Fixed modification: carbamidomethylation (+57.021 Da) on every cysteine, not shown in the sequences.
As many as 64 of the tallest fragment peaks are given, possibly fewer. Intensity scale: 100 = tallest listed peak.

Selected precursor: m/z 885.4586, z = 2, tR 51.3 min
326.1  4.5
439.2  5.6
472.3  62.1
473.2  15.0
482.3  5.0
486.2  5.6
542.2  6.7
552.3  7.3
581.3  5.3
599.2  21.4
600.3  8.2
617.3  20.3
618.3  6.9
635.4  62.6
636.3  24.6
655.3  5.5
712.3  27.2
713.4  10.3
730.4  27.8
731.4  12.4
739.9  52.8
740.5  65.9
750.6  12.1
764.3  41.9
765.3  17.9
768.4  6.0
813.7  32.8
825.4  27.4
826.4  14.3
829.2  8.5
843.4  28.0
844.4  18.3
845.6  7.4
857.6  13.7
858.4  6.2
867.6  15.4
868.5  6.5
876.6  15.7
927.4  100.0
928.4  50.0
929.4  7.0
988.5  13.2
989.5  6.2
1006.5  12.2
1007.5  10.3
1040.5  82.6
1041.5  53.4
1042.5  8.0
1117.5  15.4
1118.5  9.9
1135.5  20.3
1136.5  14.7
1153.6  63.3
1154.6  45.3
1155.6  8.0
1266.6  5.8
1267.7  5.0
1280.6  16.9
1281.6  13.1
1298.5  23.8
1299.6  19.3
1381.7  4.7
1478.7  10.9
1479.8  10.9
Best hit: GSFPDIIIYEYPSLR
Confidence: 99%
Elemental formula: C84H124N18O24
Calculated monoisotopic mass: 1768.9036 Da
Backbone bonds with an ion: 10 of 14
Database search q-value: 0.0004
Neutral mass: 1768.903 Da
Order not shown by the fragments: G1-S2, P12-R15
Fragment assignments: 472.3: y4+ | 473.2: y4+ isotope | 486.2: b5-H2O+ | 599.2: b6-H2O+ | 600.3: b6-H2O+ isotope | 617.3: b6+ or y5-H2O+ | 635.4: y5+ | 636.3: y5+ isotope | 712.3: b7-H2O+ | 713.4: b7-H2O+ isotope | 730.4: b7+ | 731.4: b7+ isotope | 739.9: y12++ | 764.3: y6+ | 765.3: y6+ isotope | 813.7: y13++ | 825.4: b8-H2O+ | 826.4: b8-H2O+ isotope | 843.4: b8+ | 844.4: b8+ isotope | 876.6: precursor-H2O++ | 927.4: y7+ | 928.4: y7+ isotope | 988.5: b9-H2O+ | 1006.5: b9+ | 1040.5: y8+ | 1041.5: y8+ isotope | 1117.5: b10-H2O+ | 1118.5: b10-H2O+ isotope | 1135.5: b10+ | 1136.5: b10+ isotope | 1153.6: y9+ | 1154.6: y9+ isotope | 1266.6: y10+ | 1267.7: y10+ isotope | 1280.6: b11-H2O+ | 1281.6: b11-H2O+ isotope | 1298.5: b11+ | 1299.6: b11+ isotope | 1381.7: y11+ | 1478.7: y12+ | 1479.8: y12+ isotope

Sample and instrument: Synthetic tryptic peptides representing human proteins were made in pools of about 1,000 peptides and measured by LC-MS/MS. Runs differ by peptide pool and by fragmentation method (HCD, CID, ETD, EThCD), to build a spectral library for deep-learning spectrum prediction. The sample: run type: standard; material: synthetic tryptic peptide pool. Recorded with CID fragmentation (instrument: Orbitrap Fusion ETD). The fragment scans are low resolution (about ±0.5 m/z). No biological sample was used; the peptides were synthesised.